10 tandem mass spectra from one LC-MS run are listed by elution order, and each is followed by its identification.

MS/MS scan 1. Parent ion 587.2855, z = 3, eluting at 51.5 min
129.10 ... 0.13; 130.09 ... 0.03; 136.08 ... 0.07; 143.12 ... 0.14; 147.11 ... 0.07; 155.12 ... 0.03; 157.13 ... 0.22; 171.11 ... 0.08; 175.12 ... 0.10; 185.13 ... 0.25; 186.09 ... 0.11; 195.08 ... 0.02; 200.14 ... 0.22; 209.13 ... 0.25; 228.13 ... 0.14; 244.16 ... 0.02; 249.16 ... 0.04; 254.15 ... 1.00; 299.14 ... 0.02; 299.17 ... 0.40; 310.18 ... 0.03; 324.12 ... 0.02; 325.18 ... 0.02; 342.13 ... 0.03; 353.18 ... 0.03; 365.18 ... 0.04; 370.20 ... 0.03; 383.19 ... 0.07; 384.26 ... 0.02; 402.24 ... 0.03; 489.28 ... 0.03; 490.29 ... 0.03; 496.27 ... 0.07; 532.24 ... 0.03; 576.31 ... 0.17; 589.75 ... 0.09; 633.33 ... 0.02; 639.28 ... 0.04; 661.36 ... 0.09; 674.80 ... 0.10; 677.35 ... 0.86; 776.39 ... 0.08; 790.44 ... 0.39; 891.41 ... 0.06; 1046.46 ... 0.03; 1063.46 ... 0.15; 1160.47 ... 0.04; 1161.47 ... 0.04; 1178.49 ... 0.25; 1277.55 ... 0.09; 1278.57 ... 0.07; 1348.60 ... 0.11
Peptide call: IANIAVDGDDDNGTNKK
How sure: 0.99
Modifications: none; Elemental formula: C71H118N22O30; Error: -2.1 ppm; Explained intensity: 36%; Bonds covered: 11 of 16; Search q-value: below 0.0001; Species: Saccharomyces cerevisiae
Fragment assignments: [(129.10, "y(1)-H2O"), (130.09, "y(1)-NH3"), (147.11, "y(1)"), (157.13, "a(2)"), (185.13, "b(2)"), (299.17, "b(3)"), (370.20, "int(ANIA)"), (490.29, "y(4)"), (532.24, "y(10)^2+"), (589.75, "y(11)^2+"), (639.28, "y(12)^2+"), (661.36, "y(6)"), (674.80, "y(13)^2+"), (776.39, "y(7)"), (891.41, "y(8)"), (1063.46, "y(10)"), (1160.47, "y(11)-H2O"), (1161.47, "y(11)-NH3"), (1178.49, "y(11)"), (1277.55, "y(12)"), (1348.60, "y(13)")]

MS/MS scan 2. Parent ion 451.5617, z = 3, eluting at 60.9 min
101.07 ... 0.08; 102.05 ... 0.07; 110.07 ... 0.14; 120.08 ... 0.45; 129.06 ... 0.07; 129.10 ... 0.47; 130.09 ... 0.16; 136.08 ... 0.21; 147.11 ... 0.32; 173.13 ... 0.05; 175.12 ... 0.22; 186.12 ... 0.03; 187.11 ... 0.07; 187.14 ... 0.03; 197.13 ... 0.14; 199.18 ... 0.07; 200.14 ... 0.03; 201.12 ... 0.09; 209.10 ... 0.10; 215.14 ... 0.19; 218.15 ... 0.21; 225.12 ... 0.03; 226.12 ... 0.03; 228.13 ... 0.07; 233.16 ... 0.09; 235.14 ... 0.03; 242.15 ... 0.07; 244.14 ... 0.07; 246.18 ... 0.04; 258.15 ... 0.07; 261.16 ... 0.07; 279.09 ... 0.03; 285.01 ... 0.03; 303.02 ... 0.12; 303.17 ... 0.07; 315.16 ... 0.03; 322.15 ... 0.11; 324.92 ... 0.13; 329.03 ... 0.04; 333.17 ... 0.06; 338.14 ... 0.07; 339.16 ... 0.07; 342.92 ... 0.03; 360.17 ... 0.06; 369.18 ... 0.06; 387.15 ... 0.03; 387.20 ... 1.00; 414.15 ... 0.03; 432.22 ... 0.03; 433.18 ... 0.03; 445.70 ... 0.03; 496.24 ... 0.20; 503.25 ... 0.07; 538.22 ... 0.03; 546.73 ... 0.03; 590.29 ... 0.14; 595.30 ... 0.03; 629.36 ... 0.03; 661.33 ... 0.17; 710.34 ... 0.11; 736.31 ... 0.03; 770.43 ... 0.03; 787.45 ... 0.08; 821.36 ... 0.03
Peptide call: GKESLQDVYDAK
How sure: 0.99
Modifications: none; Elemental formula: C58H93N15O22; Error: +1.0 ppm; Explained intensity: 31%; Bonds covered: 8 of 11; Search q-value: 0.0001; Species: Saccharomyces cerevisiae
Fragment assignments: [(101.07, "Q immonium"), (102.05, "E immonium"), (129.10, "y(1)-H2O"), (130.09, "y(1)-NH3"), (136.08, "Y immonium"), (147.11, "y(1)"), (186.12, "b(2)"), (200.14, "y(2)-H2O"), (201.12, "y(2)-NH3"), (218.15, "y(2)"), (315.16, "b(3)"), (333.17, "y(3)"), (496.24, "y(4)"), (595.30, "y(5)"), (710.34, "y(6)"), (821.36, "y(7)-NH3")]

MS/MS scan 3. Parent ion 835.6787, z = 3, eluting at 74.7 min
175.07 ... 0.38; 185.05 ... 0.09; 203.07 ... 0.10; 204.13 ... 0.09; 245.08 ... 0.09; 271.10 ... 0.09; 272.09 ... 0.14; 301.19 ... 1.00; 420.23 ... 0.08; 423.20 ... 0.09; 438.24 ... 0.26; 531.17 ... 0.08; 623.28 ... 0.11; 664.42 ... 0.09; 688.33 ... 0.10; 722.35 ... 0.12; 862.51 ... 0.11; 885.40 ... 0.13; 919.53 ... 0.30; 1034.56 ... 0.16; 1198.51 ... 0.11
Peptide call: DSSNSEDSEDEEM[+15.9949]DGPTLLHPGK
How sure: 0.90
Modifications: oxidation on M13; Elemental formula: C99H153N27O47S; Error: +0.4 ppm; Explained intensity: 78%; Bonds covered: 8 of 22; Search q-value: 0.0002; Species: Saccharomyces cerevisiae
Fragment assignments: [(175.07, "a(2)"), (185.05, "b(2)-H2O"), (203.07, "b(2)"), (204.13, "y(2)"), (245.08, "int(ED)"), (272.09, "b(3)-H2O"), (301.19, "y(3)"), (420.23, "y(4)-H2O"), (438.24, "y(4)"), (664.42, "y(6)"), (862.51, "y(8)"), (919.53, "y(9)"), (1034.56, "y(10)")]

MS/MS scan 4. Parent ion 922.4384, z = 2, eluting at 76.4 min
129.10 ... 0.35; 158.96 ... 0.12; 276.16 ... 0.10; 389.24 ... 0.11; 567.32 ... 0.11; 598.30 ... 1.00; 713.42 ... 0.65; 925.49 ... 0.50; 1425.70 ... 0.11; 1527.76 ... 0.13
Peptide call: TTSEGQNSNPDPLNIEK
How sure: 0.90
Modifications: none; Elemental formula: C75H122N22O32; Error: +1.5 ppm; Explained intensity: 57%; Bonds covered: 5 of 16; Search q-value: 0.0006; Species: Saccharomyces cerevisiae
Fragment assignments: [(129.10, "y(1)-H2O"), (276.16, "y(2)"), (389.24, "y(3)"), (713.42, "y(6)"), (925.49, "y(8)"), (1425.70, "y(13)")]

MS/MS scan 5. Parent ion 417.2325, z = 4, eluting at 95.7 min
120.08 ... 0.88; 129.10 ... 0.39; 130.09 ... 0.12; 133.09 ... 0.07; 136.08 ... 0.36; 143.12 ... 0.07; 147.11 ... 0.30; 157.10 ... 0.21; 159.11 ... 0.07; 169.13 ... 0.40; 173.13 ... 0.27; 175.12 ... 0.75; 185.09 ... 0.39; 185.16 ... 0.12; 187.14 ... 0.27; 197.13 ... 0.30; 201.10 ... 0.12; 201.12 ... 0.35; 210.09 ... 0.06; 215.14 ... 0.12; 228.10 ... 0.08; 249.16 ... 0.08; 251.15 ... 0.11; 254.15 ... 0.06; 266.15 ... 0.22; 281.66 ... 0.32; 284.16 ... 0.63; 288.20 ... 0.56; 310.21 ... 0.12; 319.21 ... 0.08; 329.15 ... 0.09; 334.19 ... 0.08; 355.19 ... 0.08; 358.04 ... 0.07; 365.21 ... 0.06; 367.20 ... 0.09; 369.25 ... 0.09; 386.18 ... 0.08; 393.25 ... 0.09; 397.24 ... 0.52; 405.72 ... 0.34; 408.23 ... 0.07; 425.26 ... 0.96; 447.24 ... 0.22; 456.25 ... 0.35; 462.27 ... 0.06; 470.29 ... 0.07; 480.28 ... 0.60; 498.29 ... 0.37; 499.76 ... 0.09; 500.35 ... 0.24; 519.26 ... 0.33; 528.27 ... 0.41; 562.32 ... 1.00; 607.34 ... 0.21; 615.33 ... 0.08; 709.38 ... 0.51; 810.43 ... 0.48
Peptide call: SPVLTLGSTTFHHIR
How sure: 0.98
Modifications: none; Elemental formula: C75H120N22O21; Error: +0.6 ppm; Explained intensity: 76%; Bonds covered: 13 of 14; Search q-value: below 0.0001; Species: Saccharomyces cerevisiae
Fragment assignments: [(120.08, "F immonium"), (157.10, "a(2)"), (169.13, "int(PV-CO)"), (175.12, "y(1)"), (185.09, "b(2)"), (187.14, "int(LT-CO)"), (197.13, "int(PV)"), (215.14, "int(LT)"), (251.15, "int(HI)"), (266.15, "b(3)-H2O"), (281.66, "y(4)^2+"), (284.16, "b(3)"), (288.20, "y(2)"), (310.21, "int(PVL)"), (355.19, "y(5)^2+"), (369.25, "a(4)"), (386.18, "int(TFH)"), (397.24, "b(4)"), (405.72, "y(6)^2+"), (408.23, "y(3)-NH3"), (425.26, "y(3)"), (447.24, "y(7)-H2O^2+"), (456.25, "y(7)^2+"), (480.28, "b(5)-H2O"), (498.29, "b(5)"), (499.76, "y(8)^2+"), (519.26, "y(9)-H2O^2+"), (528.27, "y(9)^2+"), (562.32, "y(4)"), (709.38, "y(5)"), (810.43, "y(6)")]

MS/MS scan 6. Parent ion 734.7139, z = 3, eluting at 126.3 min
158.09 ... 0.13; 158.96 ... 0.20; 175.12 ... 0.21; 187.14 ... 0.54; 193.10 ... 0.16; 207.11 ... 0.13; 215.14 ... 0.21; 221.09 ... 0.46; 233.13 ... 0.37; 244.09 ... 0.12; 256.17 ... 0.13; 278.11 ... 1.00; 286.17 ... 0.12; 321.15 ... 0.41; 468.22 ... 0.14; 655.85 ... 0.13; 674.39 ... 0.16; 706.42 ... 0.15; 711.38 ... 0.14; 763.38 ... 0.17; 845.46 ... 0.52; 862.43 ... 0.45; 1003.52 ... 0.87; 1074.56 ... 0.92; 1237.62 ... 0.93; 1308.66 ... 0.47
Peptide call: YGGAFTIALAYAGTGNNSAVKR
How sure: 0.90
Modifications: none; Elemental formula: C98H152N28O30; Error: -1.4 ppm; Explained intensity: 77%; Bonds covered: 10 of 21; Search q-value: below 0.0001; Species: Saccharomyces cerevisiae
Fragment assignments: [(158.09, "y(1)-NH3"), (175.12, "y(1)"), (187.14, "int(TI-CO)"), (193.10, "a(2)"), (215.14, "int(TI)"), (221.09, "b(2)"), (256.17, "int(ALA)"), (278.11, "b(3)"), (286.17, "int(TIA)"), (674.39, "y(6)"), (711.38, "y(14)^2+"), (763.38, "b(8)-H2O"), (845.46, "y(8)"), (1003.52, "y(10)"), (1074.56, "y(11)"), (1237.62, "y(12)"), (1308.66, "y(13)")]

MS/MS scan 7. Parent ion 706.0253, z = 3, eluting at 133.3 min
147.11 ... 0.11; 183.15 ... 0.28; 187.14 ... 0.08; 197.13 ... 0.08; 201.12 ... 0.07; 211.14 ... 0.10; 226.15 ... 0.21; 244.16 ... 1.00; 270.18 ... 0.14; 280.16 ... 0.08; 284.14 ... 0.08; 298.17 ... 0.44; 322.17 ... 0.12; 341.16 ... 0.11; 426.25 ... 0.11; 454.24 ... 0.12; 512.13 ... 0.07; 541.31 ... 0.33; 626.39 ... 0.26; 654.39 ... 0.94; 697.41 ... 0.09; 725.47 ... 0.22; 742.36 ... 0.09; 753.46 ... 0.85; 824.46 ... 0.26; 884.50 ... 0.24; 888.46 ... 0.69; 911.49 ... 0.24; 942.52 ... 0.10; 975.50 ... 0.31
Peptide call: RLDGVIVMSGDM[+15.9949]EPWGIPK
How sure: 0.85
Runners-up: none of these, 0.15
Modifications: oxidation on M12; Elemental formula: C93H150N24O28S2; Error: +2.3 ppm; Explained intensity: 64%; Bonds covered: 7 of 18; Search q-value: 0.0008; Species: Saccharomyces cerevisiae
Fragment assignments: [(147.11, "y(1)"), (183.15, "int(IP-CO)"), (211.14, "int(IP)"), (226.15, "y(2)-H2O"), (244.16, "y(2)"), (270.18, "int(GVI)"), (284.14, "int(PW)"), (341.16, "int(PWG)"), (541.31, "b(5)"), (626.39, "a(6)"), (654.39, "b(6)"), (697.41, "y(6)"), (725.47, "a(7)"), (753.46, "b(7)"), (884.50, "b(8)")]

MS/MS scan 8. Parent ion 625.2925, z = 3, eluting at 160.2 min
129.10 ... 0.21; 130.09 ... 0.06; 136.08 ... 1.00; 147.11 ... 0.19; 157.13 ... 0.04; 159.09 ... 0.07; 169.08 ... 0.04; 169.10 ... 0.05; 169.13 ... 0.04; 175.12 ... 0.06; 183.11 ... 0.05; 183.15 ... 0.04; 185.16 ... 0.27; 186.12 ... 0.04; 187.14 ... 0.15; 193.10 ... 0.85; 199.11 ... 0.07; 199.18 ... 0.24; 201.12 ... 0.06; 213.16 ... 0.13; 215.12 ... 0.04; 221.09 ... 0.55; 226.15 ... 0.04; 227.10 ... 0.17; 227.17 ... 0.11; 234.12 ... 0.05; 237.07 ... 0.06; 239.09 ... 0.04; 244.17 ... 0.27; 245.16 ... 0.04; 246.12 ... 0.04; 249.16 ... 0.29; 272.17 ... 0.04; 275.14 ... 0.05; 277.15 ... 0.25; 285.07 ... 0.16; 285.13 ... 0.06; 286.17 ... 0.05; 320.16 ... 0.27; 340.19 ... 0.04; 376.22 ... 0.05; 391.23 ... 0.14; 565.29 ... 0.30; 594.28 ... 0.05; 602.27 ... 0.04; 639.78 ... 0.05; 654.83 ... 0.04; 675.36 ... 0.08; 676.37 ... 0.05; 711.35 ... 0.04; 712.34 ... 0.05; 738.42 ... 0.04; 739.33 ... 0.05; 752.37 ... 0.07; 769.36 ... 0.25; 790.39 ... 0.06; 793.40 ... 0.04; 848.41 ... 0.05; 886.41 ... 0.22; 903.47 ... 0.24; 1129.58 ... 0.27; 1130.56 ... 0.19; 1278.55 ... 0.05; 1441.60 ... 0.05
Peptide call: GYVIYC[+45.9877]PELDFHFPK
How sure: 0.99
Modifications: methylthio (MMTS) blocking on C6; Elemental formula: C90H124N18O22S2; Error: -1.2 ppm; Explained intensity: 72%; Bonds covered: 11 of 14; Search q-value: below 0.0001; Species: Saccharomyces cerevisiae
Fragment assignments: [(129.10, "y(1)-H2O"), (130.09, "y(1)-NH3"), (136.08, "Y immonium"), (147.11, "y(1)"), (185.16, "int(VI-CO)"), (193.10, "a(2)"), (199.11, "int(PE-CO)"), (213.16, "int(VI)"), (221.09, "b(2)"), (226.15, "y(2)-H2O"), (227.10, "int(PE)"), (244.17, "y(2)"), (249.16, "int(IY-CO)"), (277.15, "int(IY)"), (285.13, "int(FH)"), (320.16, "b(3)"), (340.19, "int(PEL)"), (376.22, "int(YVI)"), (391.23, "y(3)"), (565.29, "y(9)^2+"), (639.78, "y(10)^2+"), (675.36, "y(5)"), (769.36, "y(12)-NH3^2+"), (790.39, "y(6)"), (903.47, "y(7)"), (1129.58, "y(9)"), (1278.55, "y(10)"), (1441.60, "y(11)")]

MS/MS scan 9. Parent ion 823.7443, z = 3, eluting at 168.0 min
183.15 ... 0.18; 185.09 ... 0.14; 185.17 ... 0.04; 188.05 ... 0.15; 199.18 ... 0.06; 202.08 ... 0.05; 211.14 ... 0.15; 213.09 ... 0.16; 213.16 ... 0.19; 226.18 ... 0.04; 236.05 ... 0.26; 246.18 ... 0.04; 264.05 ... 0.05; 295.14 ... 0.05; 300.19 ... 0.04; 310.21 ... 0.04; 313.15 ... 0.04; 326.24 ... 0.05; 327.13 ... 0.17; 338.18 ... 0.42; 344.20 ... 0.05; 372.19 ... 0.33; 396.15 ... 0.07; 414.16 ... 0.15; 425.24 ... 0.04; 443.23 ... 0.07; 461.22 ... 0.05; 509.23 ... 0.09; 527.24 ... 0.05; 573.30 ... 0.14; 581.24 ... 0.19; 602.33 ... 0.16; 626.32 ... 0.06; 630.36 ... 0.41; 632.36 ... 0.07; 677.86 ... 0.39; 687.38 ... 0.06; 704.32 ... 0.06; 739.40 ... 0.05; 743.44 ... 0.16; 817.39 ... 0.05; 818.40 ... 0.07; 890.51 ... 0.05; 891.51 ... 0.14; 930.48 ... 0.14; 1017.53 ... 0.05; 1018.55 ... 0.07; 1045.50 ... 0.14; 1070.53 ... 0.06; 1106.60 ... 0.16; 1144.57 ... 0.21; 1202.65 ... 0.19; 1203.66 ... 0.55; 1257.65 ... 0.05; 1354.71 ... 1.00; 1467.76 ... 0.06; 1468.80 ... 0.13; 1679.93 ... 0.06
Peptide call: NC[+45.9877]PDNSIVLLPIVDLLNHDYR
How sure: 0.99
Modifications: methylthio (MMTS) blocking on C2; Elemental formula: C108H173N29O33S2; Error: -3.3 ppm; Explained intensity: 42%; Bonds covered: 10 of 20; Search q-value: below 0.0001; Species: Saccharomyces cerevisiae
Fragment assignments: [(236.05, "a(2)"), (264.05, "b(2)"), (300.19, "int(SIV)"), (310.21, "int(PIV)"), (326.24, "int(IVL)"), (327.13, "int(PDN)"), (338.18, "y(2)"), (414.16, "int(PDNS)"), (425.24, "int(PIVD)"), (527.24, "int(PDNSI)"), (626.32, "int(PDNSIV)"), (677.86, "y(11)^2+"), (704.32, "y(5)"), (817.39, "y(6)"), (930.48, "y(7)"), (1045.50, "y(8)"), (1144.57, "y(9)"), (1257.65, "y(10)"), (1354.71, "y(11)"), (1679.93, "y(14)")]

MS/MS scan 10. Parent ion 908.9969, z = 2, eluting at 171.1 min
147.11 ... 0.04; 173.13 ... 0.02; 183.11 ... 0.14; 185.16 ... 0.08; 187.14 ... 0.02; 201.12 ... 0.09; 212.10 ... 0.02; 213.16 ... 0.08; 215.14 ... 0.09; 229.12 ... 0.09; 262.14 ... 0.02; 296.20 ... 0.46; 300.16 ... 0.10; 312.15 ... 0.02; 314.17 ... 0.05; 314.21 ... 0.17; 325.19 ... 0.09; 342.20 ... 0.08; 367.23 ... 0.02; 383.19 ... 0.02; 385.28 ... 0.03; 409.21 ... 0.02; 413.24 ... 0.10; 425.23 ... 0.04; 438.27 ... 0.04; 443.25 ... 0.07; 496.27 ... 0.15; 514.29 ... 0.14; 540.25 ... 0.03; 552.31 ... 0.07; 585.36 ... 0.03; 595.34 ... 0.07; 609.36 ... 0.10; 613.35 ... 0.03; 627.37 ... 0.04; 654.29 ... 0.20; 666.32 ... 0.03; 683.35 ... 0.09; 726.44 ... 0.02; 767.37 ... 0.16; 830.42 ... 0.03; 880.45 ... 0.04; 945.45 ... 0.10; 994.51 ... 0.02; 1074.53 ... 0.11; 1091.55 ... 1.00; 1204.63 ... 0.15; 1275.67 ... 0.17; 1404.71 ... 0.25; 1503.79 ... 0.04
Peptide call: VTLVEALPNILNMFDK
How sure: 0.99
Modifications: none; Elemental formula: C83H137N19O24S; Error: -0.7 ppm; Explained intensity: 85%; Bonds covered: 14 of 15; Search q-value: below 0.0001; Species: Saccharomyces cerevisiae
Fragment assignments: [(147.11, "y(1)"), (173.13, "a(2)"), (183.11, "b(2)-H2O"), (185.16, "int(LV-CO)"), (187.14, "int(TL-CO)"), (201.12, "b(2)"), (212.10, "int(PN)"), (213.16, "int(LV)"), (215.14, "int(TL)"), (229.12, "int(VE)"), (262.14, "y(2)"), (296.20, "b(3)-H2O"), (300.16, "int(VEA)"), (314.17, "int(EAL)"), (314.21, "b(3)"), (325.19, "int(LPN)"), (342.20, "int(LVE)"), (409.21, "y(3)"), (413.24, "int(LVEA)"), (438.27, "int(LPNI)"), (443.25, "int(TLVE)"), (540.25, "y(4)"), (552.31, "int(PNILN)"), (595.34, "b(6)-H2O"), (613.35, "b(6)"), (654.29, "y(5)"), (683.35, "int(PNILNM)"), (726.44, "b(7)"), (767.37, "y(6)"), (880.45, "y(7)"), (994.51, "y(8)"), (1074.53, "y(9)-NH3"), (1091.55, "y(9)"), (1204.63, "y(10)"), (1275.67, "y(11)"), (1404.71, "y(12)"), (1503.79, "y(13)")]

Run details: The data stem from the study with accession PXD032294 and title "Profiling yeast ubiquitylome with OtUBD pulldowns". The analysed material came from Saccharomyces cerevisiae. The study tests an affinity resin built from a high-affinity ubiquitin-binding domain (OtUBD) for enriching ubiquitylated proteins from budding yeast lysates. One experiment compares OtUBD resin with a control resin under native and denaturing lysis. A second compares OtUBD-enriched ubiquitylomes of wild-type yeast with E3 ligase deletion strains (bre1Δ, pib1Δ) by label-free quantitation. Sample conditions: material: whole cell lysate, affinity pulldown eluate; medium: YPD; time: mid-exponential phase. Digested with trypsin. The instrument in this experiment was Q Exactive.